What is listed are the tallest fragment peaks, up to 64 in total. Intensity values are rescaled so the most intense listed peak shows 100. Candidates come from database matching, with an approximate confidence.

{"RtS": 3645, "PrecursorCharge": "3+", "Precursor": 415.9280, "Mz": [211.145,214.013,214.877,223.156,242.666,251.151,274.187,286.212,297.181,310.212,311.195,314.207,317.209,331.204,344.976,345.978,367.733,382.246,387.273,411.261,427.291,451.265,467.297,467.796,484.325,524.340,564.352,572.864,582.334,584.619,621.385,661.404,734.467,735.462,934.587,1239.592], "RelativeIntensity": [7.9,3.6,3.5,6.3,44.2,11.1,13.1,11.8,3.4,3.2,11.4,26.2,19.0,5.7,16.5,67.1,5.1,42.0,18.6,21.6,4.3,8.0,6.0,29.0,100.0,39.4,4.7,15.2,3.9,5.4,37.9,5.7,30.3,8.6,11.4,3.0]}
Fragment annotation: {"y2 +VR": 274.187, "y3 +L": 387.273, "y4 +P": 484.325, "y4++": 242.666, "y5 +H": 621.385, "y5++": 311.195, "y6 +I": 734.467, "y6++": 367.733, "y7 +K(lac)": 934.587, "y7++": 467.796, "y8++ +L": 524.340, "y9++ +P": 572.864, "y9+++": 382.246, "y4-NH3": 467.297, "y9-NH3++": 564.352, "internal-PL": 211.145, "internal-IH-CO": 223.156, "internal-IH": 251.151, "internal-LK(lac)-CO": 286.212, "internal-PLV": 310.212, "internal-LK(lac)": 314.207, "internal-PLK(lac)": 411.261, "internal-LK(lac)I": 427.291, "internal-K(lac)IH": 451.265, "internal-PLK(lac)IH": 661.404}
Interpretation: TPLK(lac)IHPLVR (75%)

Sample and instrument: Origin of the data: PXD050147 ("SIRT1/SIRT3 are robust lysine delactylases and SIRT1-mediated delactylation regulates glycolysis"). The sample material stems from Homo sapiens. Experimental condition: strain: HepG2; material: cells; health: hepatoblastoma; genotype: SIRT1 knockout; extract: lysine lactylation peptide enrichment (pan anti-Kla). Protease for the digest: trypsin. These are HCD spectra acquired on Q Exactive HF.